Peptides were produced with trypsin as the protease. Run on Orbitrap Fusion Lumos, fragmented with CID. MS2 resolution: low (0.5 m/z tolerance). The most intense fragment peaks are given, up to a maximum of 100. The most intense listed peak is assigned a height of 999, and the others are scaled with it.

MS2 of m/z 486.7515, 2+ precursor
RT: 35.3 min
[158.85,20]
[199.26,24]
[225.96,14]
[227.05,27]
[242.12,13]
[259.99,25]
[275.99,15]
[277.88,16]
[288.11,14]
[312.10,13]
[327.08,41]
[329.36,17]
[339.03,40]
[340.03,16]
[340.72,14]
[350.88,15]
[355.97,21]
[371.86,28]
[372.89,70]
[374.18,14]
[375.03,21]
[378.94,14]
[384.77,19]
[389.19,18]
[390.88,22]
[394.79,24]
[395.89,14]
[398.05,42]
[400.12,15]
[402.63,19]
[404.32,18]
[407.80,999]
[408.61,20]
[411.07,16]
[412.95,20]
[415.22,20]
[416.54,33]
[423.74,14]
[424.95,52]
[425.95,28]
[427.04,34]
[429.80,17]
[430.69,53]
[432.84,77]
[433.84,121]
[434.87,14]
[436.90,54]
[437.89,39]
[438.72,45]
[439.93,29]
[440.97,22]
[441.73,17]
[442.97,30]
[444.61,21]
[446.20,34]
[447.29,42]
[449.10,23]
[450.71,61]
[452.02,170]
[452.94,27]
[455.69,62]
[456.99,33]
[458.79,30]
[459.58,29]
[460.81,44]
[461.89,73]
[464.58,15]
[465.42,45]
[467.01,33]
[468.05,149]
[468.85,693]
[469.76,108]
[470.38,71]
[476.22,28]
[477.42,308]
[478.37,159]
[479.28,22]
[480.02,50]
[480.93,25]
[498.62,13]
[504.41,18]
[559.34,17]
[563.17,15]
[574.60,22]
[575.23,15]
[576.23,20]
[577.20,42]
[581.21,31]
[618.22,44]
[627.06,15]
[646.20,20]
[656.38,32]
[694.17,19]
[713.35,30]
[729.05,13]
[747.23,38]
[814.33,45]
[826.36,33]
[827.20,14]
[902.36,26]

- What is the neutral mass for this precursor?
  971.488 Da, the result of (m/z minus 1.00728) times 2.

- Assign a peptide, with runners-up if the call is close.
  1) ASPAAADIEK - highly likely

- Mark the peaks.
  158.85: b2; 327.08: b4; 398.05: b5; 407.80: y8++; 452.02: b6-NH3; 452.94: b6-NH3 13C; 468.85: b6; 469.76: b6 13C; 477.42: p-H2O++; 814.33: y8; 826.36: b9; 827.20: b9 13C

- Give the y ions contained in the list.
  y8.

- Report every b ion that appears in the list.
  b2, b4, b5, b6 and b9.

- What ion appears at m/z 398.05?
  The peak at m/z 398.05 belongs to b5, i.e. the first 5 residues (ASPAA), charge 1+.

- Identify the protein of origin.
  Large ribosomal subunit protein P2 (PIBRA_LOCUS5036, A0A9P0TH73, Pieris brassicae), residues 57 to 66; it is shared, with other genes numbering 1.